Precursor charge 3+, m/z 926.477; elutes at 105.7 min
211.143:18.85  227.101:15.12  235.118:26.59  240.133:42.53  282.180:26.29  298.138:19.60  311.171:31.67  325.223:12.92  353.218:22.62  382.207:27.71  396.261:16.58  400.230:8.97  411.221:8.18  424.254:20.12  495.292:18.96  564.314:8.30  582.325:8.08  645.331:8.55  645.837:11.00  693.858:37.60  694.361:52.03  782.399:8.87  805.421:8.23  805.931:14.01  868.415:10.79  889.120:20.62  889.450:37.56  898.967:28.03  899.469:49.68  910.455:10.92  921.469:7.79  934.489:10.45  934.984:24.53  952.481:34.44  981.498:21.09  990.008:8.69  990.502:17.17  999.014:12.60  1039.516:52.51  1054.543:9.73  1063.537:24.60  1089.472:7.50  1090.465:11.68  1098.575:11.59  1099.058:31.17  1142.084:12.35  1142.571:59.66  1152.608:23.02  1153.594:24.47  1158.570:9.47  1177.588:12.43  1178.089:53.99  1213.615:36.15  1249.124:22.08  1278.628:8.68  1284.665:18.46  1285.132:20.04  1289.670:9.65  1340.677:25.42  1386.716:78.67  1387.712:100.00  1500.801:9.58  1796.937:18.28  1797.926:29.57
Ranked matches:
1. LPAAAASAEQAPEALPHLSPEALGYFR 99%
Matched intensity: 62%
Organism: Cricetulus griseus
Precursor neutral mass: 2776.409 Da
Fragment assignments:
211.143:18.85 [b2]  227.101:15.12 [n/a]  235.118:26.59 [n/a]  240.133:42.53 [internal PAA]  282.180:26.29 [b3]  298.138:19.60 [internal APE]  311.171:31.67 [internal PAAA]  325.223:12.92 [a4]  353.218:22.62 [b4]  382.207:27.71 [internal PAAAA]  396.261:16.58 [a5]  400.230:8.97 [n/a]  411.221:8.18 [internal PEAL]  424.254:20.12 [b5]  495.292:18.96 [b6]  564.314:8.30 [b7-H2O]  582.325:8.08 [b7]  645.331:8.55 [y11++]  645.837:11.00 [y11++ isotope]  693.858:37.60 [y12++]  694.361:52.03 [y12++ isotope]  782.399:8.87 [b9]  805.421:8.23 [n/a]  805.931:14.01 [n/a]  868.415:10.79 [n/a]  889.120:20.62 [n/a]  889.450:37.56 [n/a]  898.967:28.03 [y16++]  899.469:49.68 [y16++ isotope]  910.455:10.92 [b10]  921.469:7.79 [n/a]  934.489:10.45 [y17++]  934.984:24.53 [n/a]  952.481:34.44 [y8]  981.498:21.09 [b11]  990.008:8.69 [y18-NH3++]  990.502:17.17 [y18-NH3++ isotope]  999.014:12.60 [n/a]  1039.516:52.51 [y9]  1054.543:9.73 [n/a]  1063.537:24.60 [n/a]  1089.472:7.50 [n/a]  1090.465:11.68 [n/a]  1098.575:11.59 [n/a]  1099.058:31.17 [n/a]  1142.084:12.35 [y21++]  1142.571:59.66 [n/a]  1152.608:23.02 [y10]  1153.594:24.47 [n/a]  1158.570:9.47 [n/a]  1177.588:12.43 [y22++]  1178.089:53.99 [n/a]  1213.615:36.15 [n/a]  1249.124:22.08 [n/a]  1278.628:8.68 [b14]  1284.665:18.46 [n/a]  1285.132:20.04 [n/a]  1289.670:9.65 [y11]  1340.677:25.42 [n/a]  1386.716:78.67 [y12]  1387.712:100.00 [y12 isotope]  1500.801:9.58 [n/a]  1796.937:18.28 [y16]  1797.926:29.57 [y16 isotope]

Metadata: The sample originates from Cricetulus griseus. The proteins were cleaved with trypsin. These are HCD spectra acquired on Orbitrap Eclipse.